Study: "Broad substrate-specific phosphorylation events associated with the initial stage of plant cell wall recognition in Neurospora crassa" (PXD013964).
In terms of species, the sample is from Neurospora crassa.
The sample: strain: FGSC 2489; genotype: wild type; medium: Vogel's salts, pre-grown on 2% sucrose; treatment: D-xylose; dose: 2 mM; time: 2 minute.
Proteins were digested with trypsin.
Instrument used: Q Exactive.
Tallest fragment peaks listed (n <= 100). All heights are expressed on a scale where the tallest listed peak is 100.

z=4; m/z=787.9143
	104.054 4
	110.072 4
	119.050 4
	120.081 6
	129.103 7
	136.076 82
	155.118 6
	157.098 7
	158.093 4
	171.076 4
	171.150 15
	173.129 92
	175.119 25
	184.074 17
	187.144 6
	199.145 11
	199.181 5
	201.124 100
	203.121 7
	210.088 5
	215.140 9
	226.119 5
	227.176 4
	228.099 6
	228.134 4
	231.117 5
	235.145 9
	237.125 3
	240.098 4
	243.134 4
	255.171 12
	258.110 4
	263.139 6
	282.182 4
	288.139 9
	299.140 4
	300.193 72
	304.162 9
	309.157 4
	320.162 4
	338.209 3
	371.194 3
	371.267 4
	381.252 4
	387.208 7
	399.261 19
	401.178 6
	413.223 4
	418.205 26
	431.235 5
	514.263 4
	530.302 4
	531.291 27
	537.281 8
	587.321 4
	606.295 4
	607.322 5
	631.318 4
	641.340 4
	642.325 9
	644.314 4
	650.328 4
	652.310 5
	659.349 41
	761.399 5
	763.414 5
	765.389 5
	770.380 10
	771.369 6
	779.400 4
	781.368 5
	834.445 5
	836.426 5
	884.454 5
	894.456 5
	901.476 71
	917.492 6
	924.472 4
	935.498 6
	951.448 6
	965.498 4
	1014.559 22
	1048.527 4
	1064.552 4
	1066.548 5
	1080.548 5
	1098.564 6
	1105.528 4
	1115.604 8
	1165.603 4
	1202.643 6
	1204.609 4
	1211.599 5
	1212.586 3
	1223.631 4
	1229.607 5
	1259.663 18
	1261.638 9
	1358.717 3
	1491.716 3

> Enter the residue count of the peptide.
29 amino acid residues.

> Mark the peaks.
  175.12 y1 +R
  304.16 y2 +E
  418.21 y3 +N
  531.29 y4 +L
  659.35 y5 +Q
  901.48 y7 +LE
  1014.56 y8 +L
  1115.60 y9 +T
  1202.64 y10 +S
  1259.66 y11 +G
  761.40 y13^2 +YV
  201.12 b2 +SL
  300.19 b3 +V
  399.26 b4 +V
  530.30 b5 +M
  587.32 b6 +G
  158.09 y1-NH3
  401.18 y3-NH3
  514.26 y4-NH3
  641.34 y5-H2O
  642.33 y5-NH3
  770.38 y6-H2O
  771.37 y6-NH3
  884.45 y7-NH3
  282.18 b3-H2O
  381.25 b4-H2O
  173.13 a2
  371.27 a4
  129.10 internal-GV-CO
  157.10 internal-GV
  171.15 internal-VV-CO
  187.14 internal-TL-CO
  199.15 internal-VV
  199.18 internal-LL-CO
  203.12 internal-VM-CO
  215.14 internal-TL
  227.18 internal-LL
  228.13 internal-LN
  231.12 internal-VM
  235.15 internal-YV-CO
  240.10 internal-EQ-H2O
  243.13 internal-LE
  258.11 internal-EQ
  263.14 internal-YV
  288.14 internal-VMG
  320.16 internal-YVG
  371.19 internal-LEQ
  387.21 internal-VVMG
  104.05 M immonium
  110.07 H immonium
  136.08 Y immonium

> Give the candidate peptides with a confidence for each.
SLVVMGVADAVHIATYYVGSTLLEQLNER 99%

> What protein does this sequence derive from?
KH domain RNA binding protein (NCU09237, Q7SCU3), residues 255 to 283.

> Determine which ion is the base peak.
The identity of the m/z 201.124 peak is b2: the first 2 residues (SL), charge 1+.

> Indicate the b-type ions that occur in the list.
b2, b3, b4, b5 and b6.

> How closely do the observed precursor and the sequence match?
The calculated m/z equals 787.9141; accordingly, the error equals +0.2 ppm.